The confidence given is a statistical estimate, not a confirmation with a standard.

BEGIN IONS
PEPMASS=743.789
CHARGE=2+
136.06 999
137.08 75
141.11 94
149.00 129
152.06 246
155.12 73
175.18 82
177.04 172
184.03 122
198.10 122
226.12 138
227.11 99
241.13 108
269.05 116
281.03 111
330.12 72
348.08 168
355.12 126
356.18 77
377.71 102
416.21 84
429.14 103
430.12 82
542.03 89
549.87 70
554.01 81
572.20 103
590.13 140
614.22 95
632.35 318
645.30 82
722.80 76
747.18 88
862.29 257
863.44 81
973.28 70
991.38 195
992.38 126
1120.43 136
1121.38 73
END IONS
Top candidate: AS(ph)GAEEDDSELQR (prob. 0.99)
Chemical formula: C54H88N17O30P | Backbone bonds with an ion: 7 of 12 | Source protein: Nuclear cap-binding protein subunit 3 (Ncbp3, Q8BZR9) | Location: 562-574 | Order taken from the database: A1-A4, S9-E10, L11-Q12
Interpreted peaks: 175.18 y1, 416.21 y3, 632.35 y5, 747.18 y6, 862.29 y7, 991.38 y8, 1120.43 y9, 614.22 y5-H2O, 141.11 b2-H3PO4, 198.10 b3-H3PO4, 269.05 b4-H3PO4, 973.28 b10-H3PO4, 863.44 y7 13C, 992.38 y8 13C, 1121.38 y9 13C

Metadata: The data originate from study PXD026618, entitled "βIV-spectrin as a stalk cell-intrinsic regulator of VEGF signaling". Organism(s): Mus musculus. Analysis was carried out on Orbitrap Fusion Lumos. MS2 resolution: low (0.5 m/z tolerance).